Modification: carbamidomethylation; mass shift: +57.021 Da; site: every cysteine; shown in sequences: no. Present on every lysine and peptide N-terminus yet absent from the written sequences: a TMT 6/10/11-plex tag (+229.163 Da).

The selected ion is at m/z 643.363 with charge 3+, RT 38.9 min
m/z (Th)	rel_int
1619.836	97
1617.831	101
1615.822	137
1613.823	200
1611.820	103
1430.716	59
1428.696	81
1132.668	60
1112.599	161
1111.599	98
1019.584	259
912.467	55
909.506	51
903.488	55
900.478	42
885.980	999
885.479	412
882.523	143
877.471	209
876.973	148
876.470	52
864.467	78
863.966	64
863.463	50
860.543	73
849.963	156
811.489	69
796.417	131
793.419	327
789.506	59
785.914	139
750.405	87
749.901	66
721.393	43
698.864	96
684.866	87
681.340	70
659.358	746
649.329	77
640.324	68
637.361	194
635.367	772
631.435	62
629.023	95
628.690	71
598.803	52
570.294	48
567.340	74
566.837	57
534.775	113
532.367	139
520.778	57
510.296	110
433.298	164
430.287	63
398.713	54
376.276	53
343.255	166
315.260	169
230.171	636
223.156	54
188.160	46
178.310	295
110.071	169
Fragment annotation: no assignments
Sequences that fit: no peptide assigned
Observed mass: 1927.067 Da

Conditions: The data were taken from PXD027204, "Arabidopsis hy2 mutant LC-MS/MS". The sample analysed here came from Arabidopsis thaliana. Recorded for this sample: strain: Col-4; material: seedlings; genotype: wild type; medium: half-strength Murashige and Skoog, 1% sucrose, agar; fraction: 5. Digestion: trypsin. Spectra were recorded on Orbitrap Fusion Lumos using HCD fragmentation.